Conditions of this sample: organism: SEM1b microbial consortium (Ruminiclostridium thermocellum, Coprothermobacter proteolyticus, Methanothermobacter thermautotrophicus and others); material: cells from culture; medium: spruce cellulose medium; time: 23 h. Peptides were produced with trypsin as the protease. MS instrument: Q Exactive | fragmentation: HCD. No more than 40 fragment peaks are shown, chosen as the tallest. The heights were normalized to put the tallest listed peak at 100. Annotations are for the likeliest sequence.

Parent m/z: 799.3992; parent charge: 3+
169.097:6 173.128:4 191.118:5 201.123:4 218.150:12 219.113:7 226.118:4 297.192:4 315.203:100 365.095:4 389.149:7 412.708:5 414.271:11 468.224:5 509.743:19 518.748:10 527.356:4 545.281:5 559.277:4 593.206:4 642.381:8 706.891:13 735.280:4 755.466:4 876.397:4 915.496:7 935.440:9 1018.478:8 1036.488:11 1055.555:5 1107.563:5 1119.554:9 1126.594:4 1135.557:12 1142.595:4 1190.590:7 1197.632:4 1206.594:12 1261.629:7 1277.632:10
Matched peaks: 218.150 (y2+), 315.203 (y3+), 414.271 (y4+), 527.356 (y5+), 642.381 (y6+), 755.466 (y7+), 915.496 (y8+), 1119.554 (y10+), 1190.590 (y11+), 1261.629 (y12+), 219.113 (b2+), 935.440 (b8+), 468.224 (b8++), 1036.488 (b9+), 518.748 (b9++), 1135.557 (b10+), 1206.594 (b11+), 1277.632 (b12+), 201.123 (y2-NH3+), 297.192 (y3-H2O+), 1055.555 (y10-CH4SO+), 1126.594 (y11-CH4SO+), 1197.632 (y12-CH4SO+), 1018.478 (b9-H2O+), 509.743 (b9-H2O++), 559.277 (b10-H2O++), 1142.595 (b11-CH4SO+), 191.118 (a2+), 1107.563 (a10+), 169.097 (int. PA), 365.095 (int. GM(ox)C(cam)), 389.149 (int. C(cam)ID)
Putative peptide: FAIRDM(ox)GQTVAAGM(ox)C(cam)IDLVPAK
How sure: 99%
Could also be: none
Formula: C102H170N28O32S3
Calculated monoisotopic mass: 2395.1698 Da
Mass error: +2.5 ppm
Explained intensity: 89%
Protein's organism: Methanothermobacter thermautotrophicus
Precursor neutral mass: 2395.176 Da